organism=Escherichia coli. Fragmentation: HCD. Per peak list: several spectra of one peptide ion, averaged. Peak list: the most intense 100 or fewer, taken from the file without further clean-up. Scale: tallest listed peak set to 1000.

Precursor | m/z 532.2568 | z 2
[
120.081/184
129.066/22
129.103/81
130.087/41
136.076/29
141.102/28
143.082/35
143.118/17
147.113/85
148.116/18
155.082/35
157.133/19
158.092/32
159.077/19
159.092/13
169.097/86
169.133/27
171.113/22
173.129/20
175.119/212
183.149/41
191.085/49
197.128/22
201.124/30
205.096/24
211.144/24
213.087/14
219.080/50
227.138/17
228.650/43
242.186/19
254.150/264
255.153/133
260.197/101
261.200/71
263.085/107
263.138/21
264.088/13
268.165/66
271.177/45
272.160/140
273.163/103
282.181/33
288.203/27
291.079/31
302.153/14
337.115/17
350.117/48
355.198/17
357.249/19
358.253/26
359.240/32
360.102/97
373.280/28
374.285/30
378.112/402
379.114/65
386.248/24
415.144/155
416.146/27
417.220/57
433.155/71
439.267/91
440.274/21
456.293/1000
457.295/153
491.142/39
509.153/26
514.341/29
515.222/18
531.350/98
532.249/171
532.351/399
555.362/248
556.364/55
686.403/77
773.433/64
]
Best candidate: C[Pyro-carbamidomethyl]FSMVPAIR 99%
Bonds covered: 7 of 8
From protein: PTS system mannose-specific EIID component (manZ, P69805)
Location: 43-51
Species: Escherichia coli
Stretches of unproven order: C1-F2
Assignments: 120.08 (imm F), 141.10 (internal PA-CO), 158.09 (y1-NH3), 169.10 (internal PA), 169.13 (internal VP-CO), 175.12 (y1), 191.09 (internal SM-CO), 197.13 (internal VP), 219.08 (internal SM), 228.65 (y4²⁺), 263.09 (a2), 264.09 (a2 13C), 268.17 (internal VPA), 271.18 (y2-NH3), 282.18 (internal PAI), 288.20 (y2), 291.08 (b2), 350.12 (a3), 359.24 (y3), 360.10 (b3-H2O), 378.11 (b3), 379.11 (b3 13C), 439.27 (y4-NH3), 440.27 (y4-NH3 13C), 456.29 (y4), 457.30 (y4 13C), 491.14 (b4-H2O), 509.15 (b4), 532.25 (p²⁺), 555.36 (y5), 556.36 (y5 13C), 686.40 (y6), 773.43 (y7)